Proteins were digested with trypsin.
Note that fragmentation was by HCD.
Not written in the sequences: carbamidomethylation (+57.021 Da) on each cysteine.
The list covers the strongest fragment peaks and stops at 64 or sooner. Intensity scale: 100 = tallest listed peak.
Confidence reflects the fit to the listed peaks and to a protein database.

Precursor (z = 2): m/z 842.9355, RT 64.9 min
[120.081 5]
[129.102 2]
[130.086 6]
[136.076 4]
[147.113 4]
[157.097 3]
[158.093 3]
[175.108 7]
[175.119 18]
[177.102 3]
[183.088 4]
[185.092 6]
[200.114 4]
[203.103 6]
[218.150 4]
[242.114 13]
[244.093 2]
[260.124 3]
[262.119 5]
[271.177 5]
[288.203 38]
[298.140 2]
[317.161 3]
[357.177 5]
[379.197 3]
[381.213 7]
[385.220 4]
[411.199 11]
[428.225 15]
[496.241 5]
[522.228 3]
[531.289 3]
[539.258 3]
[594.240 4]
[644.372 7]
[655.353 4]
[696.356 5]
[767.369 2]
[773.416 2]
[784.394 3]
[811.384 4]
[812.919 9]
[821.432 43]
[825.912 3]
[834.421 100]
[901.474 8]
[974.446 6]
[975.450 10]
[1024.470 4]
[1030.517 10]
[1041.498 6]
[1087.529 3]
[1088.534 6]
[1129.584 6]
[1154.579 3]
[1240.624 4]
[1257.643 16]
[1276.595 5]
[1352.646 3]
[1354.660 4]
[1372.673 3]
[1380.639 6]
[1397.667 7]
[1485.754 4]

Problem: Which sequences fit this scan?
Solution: (+43.01)-RLDQVEQELNELR [99%]

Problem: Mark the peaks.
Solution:
| m/z | ion |
|---|---|
| 158.093 | y1-NH3 |
| 175.119 | y1 |
| 200.114 | b1 |
| 244.093 | DQ internal |
| 271.177 | y2-NH3 |
| 288.203 | y2 |
| 357.177 | LDQ internal |
| 411.199 | b3-NH3 |
| 428.225 | b3 |
| 531.289 | y4 |
| 539.258 | b4-NH3 |
| 644.372 | y5 |
| 655.353 | b5 |
| 767.369 | b6-NH3 |
| 773.416 | y6 |
| 784.394 | b6 |
| 834.421 | precursor-NH3 2+ |
| 901.474 | y7 |
| 1024.470 | b8-NH3 |
| 1030.517 | y8 |
| 1041.498 | b8 |
| 1129.584 | y9 |
| 1154.579 | b9 |
| 1240.624 | y10-NH3 |
| 1257.643 | y10 |
| 1354.660 | y11-H2O |
| 1372.673 | y11 |
| 1380.639 | b11-NH3 |
| 1397.667 | b11 |
| 1485.754 | y12 |